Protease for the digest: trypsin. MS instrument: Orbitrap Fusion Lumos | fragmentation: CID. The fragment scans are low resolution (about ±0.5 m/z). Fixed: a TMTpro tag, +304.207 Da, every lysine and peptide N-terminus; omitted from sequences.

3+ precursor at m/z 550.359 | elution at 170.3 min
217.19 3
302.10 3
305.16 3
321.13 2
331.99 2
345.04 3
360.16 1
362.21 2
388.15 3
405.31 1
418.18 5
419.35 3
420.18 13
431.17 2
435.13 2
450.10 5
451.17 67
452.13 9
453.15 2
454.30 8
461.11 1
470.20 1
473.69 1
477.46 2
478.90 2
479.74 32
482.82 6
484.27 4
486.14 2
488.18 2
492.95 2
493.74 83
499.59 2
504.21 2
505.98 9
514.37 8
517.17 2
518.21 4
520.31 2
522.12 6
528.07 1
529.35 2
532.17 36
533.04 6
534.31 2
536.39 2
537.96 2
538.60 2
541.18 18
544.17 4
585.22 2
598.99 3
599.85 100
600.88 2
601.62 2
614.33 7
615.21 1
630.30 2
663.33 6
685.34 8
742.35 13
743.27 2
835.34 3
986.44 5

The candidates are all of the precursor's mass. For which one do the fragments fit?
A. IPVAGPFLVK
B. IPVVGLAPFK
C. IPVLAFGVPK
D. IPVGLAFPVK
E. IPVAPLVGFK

A - IPVAGPFLVK. Matched b and y ion counts: 12 for A, 4 for B, 4 for C, 4 for D and 6 for E.

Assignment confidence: 99%
Fragment assignments:
451.17 y(1)
663.33 y(3)
454.30 y(5) 2+
482.82 y(6) 2+
518.21 y(7) 2+
418.18 b(1)
614.33 b(3)
685.34 b(4)
742.35 b(5)
420.18 b(6) 2+
986.44 b(7)
493.74 b(7) 2+
599.85 b(9) 2+
532.17 y(2)-H2O
541.18 b(8)-H2O 2+
452.13 y(1) 13C
533.04 y(2)-H2O 13C
615.21 b(3) 13C
743.27 b(5) 13C